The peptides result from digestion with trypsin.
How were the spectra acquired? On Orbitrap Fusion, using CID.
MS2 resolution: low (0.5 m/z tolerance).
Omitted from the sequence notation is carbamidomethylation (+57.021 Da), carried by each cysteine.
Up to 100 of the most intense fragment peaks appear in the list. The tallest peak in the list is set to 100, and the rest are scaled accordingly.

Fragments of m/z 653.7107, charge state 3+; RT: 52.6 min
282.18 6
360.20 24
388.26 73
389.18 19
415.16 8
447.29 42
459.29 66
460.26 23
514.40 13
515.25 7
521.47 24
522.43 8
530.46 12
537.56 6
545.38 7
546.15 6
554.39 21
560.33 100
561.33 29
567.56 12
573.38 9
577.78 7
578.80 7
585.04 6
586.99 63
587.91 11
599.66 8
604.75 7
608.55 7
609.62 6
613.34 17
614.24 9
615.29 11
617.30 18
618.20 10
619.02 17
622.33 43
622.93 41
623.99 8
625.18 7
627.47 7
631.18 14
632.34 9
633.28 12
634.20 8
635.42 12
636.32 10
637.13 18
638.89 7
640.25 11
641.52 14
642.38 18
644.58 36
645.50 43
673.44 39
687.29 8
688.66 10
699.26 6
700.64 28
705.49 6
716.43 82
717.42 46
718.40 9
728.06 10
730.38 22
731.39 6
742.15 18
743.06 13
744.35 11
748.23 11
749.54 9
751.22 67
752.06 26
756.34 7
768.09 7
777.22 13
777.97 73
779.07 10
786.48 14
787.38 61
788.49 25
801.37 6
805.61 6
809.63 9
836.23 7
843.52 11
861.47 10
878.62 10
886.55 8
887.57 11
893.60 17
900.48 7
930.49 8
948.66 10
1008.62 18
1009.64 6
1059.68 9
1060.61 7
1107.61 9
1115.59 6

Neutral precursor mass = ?
1958.110 Da, where the mass equals 3 times (m/z − 1.00728).

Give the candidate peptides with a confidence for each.
ANVTKPVVSYIAGVTAPSGK [98%]

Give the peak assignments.
388.26  y4
389.18  y4 iso1
459.29  y5
460.26  y5 iso1
514.40  b5
521.47  b10-H2O++
530.46  b10++
560.33  y6
561.33  y6 iso1
586.99  b11++
622.33  b12++
700.64  b14++
716.43  y8
717.42  y8 iso1
751.22  b15++
786.48  b16++
787.38  y9 or y16++
887.57  y18++
900.48  y10
1059.68  b10
1060.61  b10 iso1

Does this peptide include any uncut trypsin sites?
Missed cleavages: none.

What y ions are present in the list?
y4, y5, y6, y8, y10 and y18.